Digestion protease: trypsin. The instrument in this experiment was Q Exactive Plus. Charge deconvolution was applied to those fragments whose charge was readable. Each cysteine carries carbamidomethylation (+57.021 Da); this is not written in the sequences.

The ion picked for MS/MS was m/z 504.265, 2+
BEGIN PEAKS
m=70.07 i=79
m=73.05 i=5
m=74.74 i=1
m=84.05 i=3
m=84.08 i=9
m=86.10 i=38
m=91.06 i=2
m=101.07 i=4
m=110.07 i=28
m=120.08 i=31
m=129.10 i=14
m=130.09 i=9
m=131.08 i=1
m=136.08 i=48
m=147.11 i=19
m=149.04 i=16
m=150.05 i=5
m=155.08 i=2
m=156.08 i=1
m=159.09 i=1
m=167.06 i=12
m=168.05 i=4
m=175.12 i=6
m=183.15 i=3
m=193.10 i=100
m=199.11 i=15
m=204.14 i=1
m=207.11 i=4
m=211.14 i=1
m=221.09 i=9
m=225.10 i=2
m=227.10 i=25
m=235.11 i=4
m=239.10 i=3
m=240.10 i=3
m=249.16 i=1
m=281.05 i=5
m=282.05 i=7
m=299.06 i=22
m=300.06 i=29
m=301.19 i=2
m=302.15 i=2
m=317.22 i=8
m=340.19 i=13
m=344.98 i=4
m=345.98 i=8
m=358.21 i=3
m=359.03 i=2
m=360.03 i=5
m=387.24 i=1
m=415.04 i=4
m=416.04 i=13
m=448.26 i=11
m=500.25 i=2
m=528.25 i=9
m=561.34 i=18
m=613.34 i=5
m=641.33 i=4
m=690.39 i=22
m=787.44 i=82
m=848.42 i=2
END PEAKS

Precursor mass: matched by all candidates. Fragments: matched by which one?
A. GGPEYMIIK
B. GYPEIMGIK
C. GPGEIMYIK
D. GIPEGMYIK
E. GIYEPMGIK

Best fit: B

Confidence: 99%
Peak assignments:
y1 147.11
y3 317.22
y4 448.26
y5 561.34
y6 690.39
y7 787.44
b2 221.09
y1-18 129.10
y1-17 130.09
a2 193.10
internal PE-28 199.11
internal PE 227.10
internal IMG 302.15
internal PEI 340.19
internal PEIMG 528.25
internal PEIMGI 641.33
imm P 70.07
imm E-18 84.05
imm K-17 84.08
imm L/I 86.10
imm Y 136.08